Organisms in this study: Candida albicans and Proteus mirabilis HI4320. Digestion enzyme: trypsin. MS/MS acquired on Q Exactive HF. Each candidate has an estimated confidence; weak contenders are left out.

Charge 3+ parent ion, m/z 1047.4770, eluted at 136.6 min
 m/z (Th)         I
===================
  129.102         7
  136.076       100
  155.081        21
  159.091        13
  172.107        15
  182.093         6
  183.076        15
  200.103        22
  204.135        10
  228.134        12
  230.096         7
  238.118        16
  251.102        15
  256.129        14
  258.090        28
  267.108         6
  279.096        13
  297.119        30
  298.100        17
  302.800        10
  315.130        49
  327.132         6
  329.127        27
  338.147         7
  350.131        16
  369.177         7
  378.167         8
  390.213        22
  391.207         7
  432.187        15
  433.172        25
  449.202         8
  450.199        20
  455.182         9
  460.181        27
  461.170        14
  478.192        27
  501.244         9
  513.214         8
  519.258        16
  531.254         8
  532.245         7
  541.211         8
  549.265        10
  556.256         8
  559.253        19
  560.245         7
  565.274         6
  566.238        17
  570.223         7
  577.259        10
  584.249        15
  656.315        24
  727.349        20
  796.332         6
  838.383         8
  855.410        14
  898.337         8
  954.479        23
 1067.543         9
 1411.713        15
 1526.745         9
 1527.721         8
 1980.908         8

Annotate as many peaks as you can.
136.076 -> imm. Y, 315.130 -> b3, 297.119 -> b3-H2O, 258.090 -> int(PC[Carbamidomethyl]), 329.127 -> int(PC[Carbamidomethyl]A), 460.181 -> b4-H2O, 478.192 -> b4, 656.315 -> y5, 954.479 -> y8, 200.103 -> b2, 390.213 -> y3, 155.081 -> int(PG), 727.349 -> y6, 450.199 -> a4, 559.253 -> b5-H2O, 298.100 -> b3-NH3, 238.118 -> int(PGT-H2O), 519.258 -> y4, 350.131 -> int(ADY), 1411.713 -> y12, 172.107 -> a2, 251.102 -> int(DY-CO), 183.076 -> b2-NH3, 584.249 -> int(PGTPC[Carbamidomethyl]A), 855.410 -> y7, 461.170 -> b4-NH3, 256.129 -> int(PGT), 159.091 -> imm. W, 279.096 -> int(DY), 228.134 -> int(VQ), 204.135 -> y2, 549.265 -> a5, 577.259 -> b5, 501.244 -> y4-H2O, 1526.745 -> y13, 541.211 -> int(PC[Carbamidomethyl]APD), 1980.908 -> y17, 513.214 -> int(PGTPC[Carbamidomethyl]), 449.202 -> int(ADYV), 838.383 -> y7-NH3, 378.167 -> int(DYV), 230.096 -> int(PC[Carbamidomethyl]-CO), 338.147 -> int(AHE), 129.102 -> y1-H2O, 182.093 -> b2-H2O, 267.108 -> int(HE), 327.132 -> int(PDN)

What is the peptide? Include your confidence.
QADYVPGTPC[Carbamidomethyl]APDNQN[Deamidated]GTWIVQAHEWGK
P(correct): 95%

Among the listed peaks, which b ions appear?
b2, b3, b4 and b5.

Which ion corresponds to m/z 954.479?
m/z 954.479, ion y8, the last 8 residues (VQAHEWGK), charge 1+.

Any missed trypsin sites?
Missed cleavages: none.

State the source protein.
Protein UshA [includes: UDP-sugar hydrolase and 5'-nucleotidase] (ushA, B4F1P5, Proteus mirabilis), residues 268 to 295.